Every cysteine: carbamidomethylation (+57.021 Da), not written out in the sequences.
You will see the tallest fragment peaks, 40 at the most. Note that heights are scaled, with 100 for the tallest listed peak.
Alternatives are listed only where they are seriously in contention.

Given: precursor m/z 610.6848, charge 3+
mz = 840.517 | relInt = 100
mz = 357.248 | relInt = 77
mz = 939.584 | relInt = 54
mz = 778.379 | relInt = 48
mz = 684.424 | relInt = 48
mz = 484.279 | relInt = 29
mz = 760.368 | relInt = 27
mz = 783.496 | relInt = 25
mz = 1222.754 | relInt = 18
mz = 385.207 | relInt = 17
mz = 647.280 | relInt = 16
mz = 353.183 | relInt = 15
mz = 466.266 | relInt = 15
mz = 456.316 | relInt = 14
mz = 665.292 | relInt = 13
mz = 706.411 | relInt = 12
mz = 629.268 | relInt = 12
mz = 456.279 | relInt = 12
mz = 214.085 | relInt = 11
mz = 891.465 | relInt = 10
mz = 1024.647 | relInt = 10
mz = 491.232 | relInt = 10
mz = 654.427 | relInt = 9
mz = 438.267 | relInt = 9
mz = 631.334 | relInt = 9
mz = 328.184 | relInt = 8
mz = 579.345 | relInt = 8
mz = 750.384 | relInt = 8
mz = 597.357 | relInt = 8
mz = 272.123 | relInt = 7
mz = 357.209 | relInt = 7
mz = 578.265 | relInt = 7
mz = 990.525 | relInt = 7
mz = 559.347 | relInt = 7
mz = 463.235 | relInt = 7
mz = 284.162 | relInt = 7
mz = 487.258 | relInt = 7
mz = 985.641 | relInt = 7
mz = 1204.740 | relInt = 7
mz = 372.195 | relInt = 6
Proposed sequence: FM(ox)PVSSLIVGVDLVPIK, probability 0.99
Chemical formula: C86H144N18O23S | Calculated monoisotopic mass: 1829.0372 Da | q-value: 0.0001 | Protein: pre-rRNA 2'-O-ribose RNA methyltransferase FTSJ3 (Ftsj3, Q9DBE9) | Residues: 65-81
Fragment assignments:
mz = 840.517 | relInt = 100 | ion = y8
mz = 357.248 | relInt = 77 | ion = y3
mz = 939.584 | relInt = 54 | ion = y9
mz = 778.379 | relInt = 48 | ion = b7
mz = 684.424 | relInt = 48 | ion = y6
mz = 484.279 | relInt = 29 | ion = internal-PVSSL
mz = 760.368 | relInt = 27 | ion = b7-H2O
mz = 783.496 | relInt = 25 | ion = y7
mz = 1222.754 | relInt = 18 | ion = ?
mz = 385.207 | relInt = 17 | ion = internal-GVDL
mz = 647.280 | relInt = 16 | ion = b6-H2O
mz = 353.183 | relInt = 15 | ion = ?
mz = 466.266 | relInt = 15 | ion = ?
mz = 456.316 | relInt = 14 | ion = y4
mz = 665.292 | relInt = 13 | ion = b6
mz = 706.411 | relInt = 12 | ion = ?
mz = 629.268 | relInt = 12 | ion = ?
mz = 456.279 | relInt = 12 | ion = ?
mz = 214.085 | relInt = 11 | ion = ?
mz = 891.465 | relInt = 10 | ion = b8
mz = 1024.647 | relInt = 10 | ion = ?
mz = 491.232 | relInt = 10 | ion = b4
mz = 654.427 | relInt = 9 | ion = ?
mz = 438.267 | relInt = 9 | ion = ?
mz = 631.334 | relInt = 9 | ion = ?
mz = 328.184 | relInt = 8 | ion = internal-VDL
mz = 579.345 | relInt = 8 | ion = ?
mz = 750.384 | relInt = 8 | ion = a7
mz = 597.357 | relInt = 8 | ion = internal-PVSSLI
mz = 272.123 | relInt = 7 | ion = internal-GVD
mz = 357.209 | relInt = 7 | ion = ?
mz = 578.265 | relInt = 7 | ion = b5
mz = 990.525 | relInt = 7 | ion = b9
mz = 559.347 | relInt = 7 | ion = ?
mz = 463.235 | relInt = 7 | ion = a4
mz = 284.162 | relInt = 7 | ion = internal-PVS
mz = 487.258 | relInt = 7 | ion = ?
mz = 985.641 | relInt = 7 | ion = ?
mz = 1204.740 | relInt = 7 | ion = ?
mz = 372.195 | relInt = 6 | ion = ?

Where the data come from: Sampled organism(s): Mus musculus. Experimental condition: treatment: proximity-dependent biotinylation of Lima1 interactors; extract: anti-biotin antibody enrichment of biotinylated peptides. Enzyme used for proteolysis: trypsin. The instrument was timsTOF Pro. These are deconvoluted peaks, so an ion of higher charge, the precursor included, can appear at its 1+ m/z.